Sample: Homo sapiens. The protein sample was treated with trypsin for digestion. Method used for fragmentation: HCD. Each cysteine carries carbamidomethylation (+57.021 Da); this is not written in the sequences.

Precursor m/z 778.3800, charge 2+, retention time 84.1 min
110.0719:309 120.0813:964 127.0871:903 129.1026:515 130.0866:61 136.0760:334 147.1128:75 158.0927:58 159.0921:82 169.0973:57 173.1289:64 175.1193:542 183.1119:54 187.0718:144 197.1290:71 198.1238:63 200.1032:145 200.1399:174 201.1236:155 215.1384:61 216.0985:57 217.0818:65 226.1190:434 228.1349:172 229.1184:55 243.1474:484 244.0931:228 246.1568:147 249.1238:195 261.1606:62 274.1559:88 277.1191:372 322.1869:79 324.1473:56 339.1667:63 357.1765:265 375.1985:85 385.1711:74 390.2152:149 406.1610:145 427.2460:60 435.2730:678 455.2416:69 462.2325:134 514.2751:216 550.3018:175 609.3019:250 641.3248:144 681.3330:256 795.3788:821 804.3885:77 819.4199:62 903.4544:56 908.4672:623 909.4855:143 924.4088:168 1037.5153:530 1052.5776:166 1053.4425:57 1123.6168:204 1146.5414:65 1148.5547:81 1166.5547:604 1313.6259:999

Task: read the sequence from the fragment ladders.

A precursor at m/z 778.3800 with charge 2+ means a neutral mass of 1554.745 Da.

Start at 19.018 (water plus a proton) and follow the y series from the C-terminus:
y1 175.1193: +156.1015 = R
y2 322.1869: +147.0676 = F
y3 435.2730: +113.0861 = L/I
y4 550.3018: +115.0288 = D
y5 681.3330: +131.0312 = M
y6 795.3788: +114.0458 = N
y7 908.4672: +113.0884 = L/I
y8 1037.5153: +129.0481 = E
y9 1166.5547: +129.0394 = E
y10 1313.6259: +147.0712 = F
MH+ - last y ion: 242.13 = a gap that fits E + L/I, or K + N (order open)

The b-ion series, read from the N-terminus, with a start of 1.007 (one proton):
b2 243.1474: +242.1401 = a gap that fits E + L/I, or K + N (order open)
b3 390.2152: +147.0678 = F

Result: <gap 242.1401>FEELNMDLFR, incomplete where a mass is shown. Read L as L or I.

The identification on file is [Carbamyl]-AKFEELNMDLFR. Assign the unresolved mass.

242.1401 = [Carbamyl]-AK (calculated 242.138)
Its calculated mass is 1554.750 Da, and the precursor gives 1554.745.

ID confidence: 99%
Fragment ions: 175.1193: y1, 322.1869: y2, 435.2730: y3, 550.3018: y4, 681.3330: y5, 795.3788: y6, 908.4672: y7, 1037.5153: y8, 1166.5547: y9, 1313.6259: y10, 243.1474: b2, 390.2152: b3, 158.0927: y1-NH3, 1148.5547: y9-H2O, 226.1190: b2-NH3, 200.1399: int. LN-CO, 201.1236: int. DL-CO, 228.1349: int. LN, 229.1184: int. DL, 249.1238: int. FE-CO, 261.1606: int. LF, 277.1191: int. FE, 339.1667: int. ELN-H2O, 357.1765: int. ELN, 406.1610: int. FEE, 120.0813: immonium F